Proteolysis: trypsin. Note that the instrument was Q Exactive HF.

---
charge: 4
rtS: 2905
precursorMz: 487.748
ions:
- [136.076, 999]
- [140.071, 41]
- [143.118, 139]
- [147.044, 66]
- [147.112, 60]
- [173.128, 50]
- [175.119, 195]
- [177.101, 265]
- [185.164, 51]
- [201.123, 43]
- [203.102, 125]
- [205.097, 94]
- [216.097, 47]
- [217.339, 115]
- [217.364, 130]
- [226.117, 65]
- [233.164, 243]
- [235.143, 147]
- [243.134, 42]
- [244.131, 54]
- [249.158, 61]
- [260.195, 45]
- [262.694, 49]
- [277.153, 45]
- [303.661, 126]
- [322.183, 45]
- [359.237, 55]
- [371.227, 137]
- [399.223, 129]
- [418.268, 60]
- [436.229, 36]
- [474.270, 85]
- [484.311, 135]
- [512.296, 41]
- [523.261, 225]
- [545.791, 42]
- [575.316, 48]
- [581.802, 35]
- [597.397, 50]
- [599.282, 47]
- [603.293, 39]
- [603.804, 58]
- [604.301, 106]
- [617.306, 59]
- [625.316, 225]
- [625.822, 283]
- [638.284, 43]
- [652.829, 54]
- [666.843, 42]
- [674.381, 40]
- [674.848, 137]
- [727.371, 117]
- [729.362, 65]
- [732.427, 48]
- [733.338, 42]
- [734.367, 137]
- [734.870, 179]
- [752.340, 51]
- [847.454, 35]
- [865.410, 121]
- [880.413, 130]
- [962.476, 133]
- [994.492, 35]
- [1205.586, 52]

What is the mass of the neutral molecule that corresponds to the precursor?
Applying (m/z − 1.00728) × 4 yields 1946.963 Da.

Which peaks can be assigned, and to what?
136.076 is imm. Y; 147.112 is y1; 201.123 is y4-NH3 2+; 260.195 is y2; 418.268 is y4; 545.791 is y10 2+; 603.293 is y11 2+; 652.829 is y12 2+; 732.427 is y7; 734.367 is y13 2+; 734.870 is y13 2+ 13C; 847.454 is y8; 962.476 is y9; 1205.586 is y11

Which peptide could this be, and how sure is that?
YGFIYVDKDDEGKGTLK
Match probability: 99%

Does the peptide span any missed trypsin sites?
2, namely after K8 and K13.

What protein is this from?
6-phospho-beta-glucosidase (IGS65_000735, A0AAX1K2V6), residues 440 to 456.